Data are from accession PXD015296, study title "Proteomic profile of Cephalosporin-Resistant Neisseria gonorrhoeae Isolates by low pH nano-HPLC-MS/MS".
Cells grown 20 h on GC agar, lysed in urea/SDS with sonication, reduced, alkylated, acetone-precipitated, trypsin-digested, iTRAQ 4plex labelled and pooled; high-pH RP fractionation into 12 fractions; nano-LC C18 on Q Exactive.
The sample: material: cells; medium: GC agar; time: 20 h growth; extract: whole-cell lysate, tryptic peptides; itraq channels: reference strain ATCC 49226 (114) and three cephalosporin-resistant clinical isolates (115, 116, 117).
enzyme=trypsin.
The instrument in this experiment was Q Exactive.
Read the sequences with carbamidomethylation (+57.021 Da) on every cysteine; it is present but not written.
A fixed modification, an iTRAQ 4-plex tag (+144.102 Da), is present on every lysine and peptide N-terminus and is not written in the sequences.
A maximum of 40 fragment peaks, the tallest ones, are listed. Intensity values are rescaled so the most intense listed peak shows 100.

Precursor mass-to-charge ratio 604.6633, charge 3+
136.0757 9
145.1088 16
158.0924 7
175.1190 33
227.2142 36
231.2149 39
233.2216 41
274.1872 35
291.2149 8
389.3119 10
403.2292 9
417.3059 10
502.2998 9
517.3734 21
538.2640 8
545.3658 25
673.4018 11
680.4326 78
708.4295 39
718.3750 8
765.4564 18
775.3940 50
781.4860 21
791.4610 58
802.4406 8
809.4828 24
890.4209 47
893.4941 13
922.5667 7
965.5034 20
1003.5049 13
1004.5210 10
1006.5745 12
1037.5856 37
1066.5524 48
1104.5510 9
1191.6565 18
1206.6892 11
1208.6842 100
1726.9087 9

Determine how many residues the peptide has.
Length: 13 residues.

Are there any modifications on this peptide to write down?
Yes (deamidation on N6).

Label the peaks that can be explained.
175.1190: y1 | 274.1872: y2 | 403.2292: y3 | 502.2998: y4 | 718.3750: y6 | 775.3940: y7 | 890.4209: y8 | 1003.5049: y9 | 1104.5510: y10 | 417.3059: b1 | 545.3658: b2 | 708.4295: b3 | 809.4828: b4 | 922.5667: b5 | 1037.5856: b6 | 158.0924: y1-NH3 | 791.4610: b4-H2O | 389.3119: a1 | 517.3734: a2 | 680.4326: a3 | 781.4860: a4 | 136.0757: immonium Y | 145.1088: intact tag

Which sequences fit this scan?
KQYTLN(deam)GDTVEVR
Reliability: high, 99%

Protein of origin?
Membrane protein insertase YidC (yidC, Q5F4W6), residues 128 to 140.